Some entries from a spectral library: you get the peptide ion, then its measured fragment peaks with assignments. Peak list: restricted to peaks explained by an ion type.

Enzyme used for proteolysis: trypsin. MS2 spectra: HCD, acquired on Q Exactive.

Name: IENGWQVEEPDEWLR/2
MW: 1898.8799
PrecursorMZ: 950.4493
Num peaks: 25
159.092 46 imm. W
175.119 27 y_1
215.139 22 a_2
243.134 33 b_2
244.108 10 internal-GW
288.203 12 y_2
301.115 9 internal-ENG
315.145 11 internal-WQ
357.176 12 b_3
358.151 31 internal-NGW
414.199 16 b_4
474.283 46 y_3
486.210 13 internal-NGWQ
572.282 27 a_5
600.278 14 b_5
710.325 8 b_6-H2O
711.309 16 b_6-NH3
728.337 16 b_6
1172.558 100 y_9
1282.605 16 y_10-H2O
1283.595 37 y_10-NH3
1300.618 62 y_10
1486.694 15 y_11
1543.718 21 y_12
1657.761 10 y_13
Confidence: 95%